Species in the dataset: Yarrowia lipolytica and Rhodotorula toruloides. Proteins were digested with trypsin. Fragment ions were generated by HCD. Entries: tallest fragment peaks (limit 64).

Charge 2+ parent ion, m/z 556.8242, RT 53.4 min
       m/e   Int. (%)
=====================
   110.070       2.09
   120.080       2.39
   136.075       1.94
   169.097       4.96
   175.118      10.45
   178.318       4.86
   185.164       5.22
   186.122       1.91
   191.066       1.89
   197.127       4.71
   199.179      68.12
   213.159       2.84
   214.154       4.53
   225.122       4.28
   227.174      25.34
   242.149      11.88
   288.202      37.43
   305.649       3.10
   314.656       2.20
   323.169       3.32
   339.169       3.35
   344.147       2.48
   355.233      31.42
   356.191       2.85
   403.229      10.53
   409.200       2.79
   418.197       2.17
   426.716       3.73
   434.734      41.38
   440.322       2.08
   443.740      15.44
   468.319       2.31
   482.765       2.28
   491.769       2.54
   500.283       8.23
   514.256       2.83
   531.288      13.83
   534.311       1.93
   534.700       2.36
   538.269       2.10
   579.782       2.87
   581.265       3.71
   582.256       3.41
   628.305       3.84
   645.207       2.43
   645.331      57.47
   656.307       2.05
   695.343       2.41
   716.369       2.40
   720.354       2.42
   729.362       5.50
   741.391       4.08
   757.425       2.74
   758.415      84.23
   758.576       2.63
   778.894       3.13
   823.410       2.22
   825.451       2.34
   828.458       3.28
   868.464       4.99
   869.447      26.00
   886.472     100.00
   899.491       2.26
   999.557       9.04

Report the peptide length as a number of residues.
Its length is 9 residues.

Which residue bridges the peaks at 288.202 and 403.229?
It works out to 115.027, which fits aspartate (D) (residue mass 115.027).

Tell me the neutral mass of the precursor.
Taking the proton mass 1.00728 off the m/z and then multiplying by 2 gives 1111.634 Da.

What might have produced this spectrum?
1) LLQLNQDLR	99%

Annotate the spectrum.
886.472 y7
758.415 y6
199.179 a2
645.331 y5
434.734 y7-H2O++
288.202 y2
355.233 b3
869.447 y7-NH3
227.174 b2
443.740 y7++
531.288 y4
242.149 internal-LQ
403.229 y3
175.118 y1
999.557 y8
500.283 y8++
868.464 y7-H2O
214.154 internal-LQ-CO
741.391 y6-NH3
628.305 y5-NH3
323.169 y5++
356.191 internal-QLN
514.256 y4-NH3
491.769 y8-NH3++
825.451 b7
468.319 b4
314.656 y5-NH3++
440.322 a4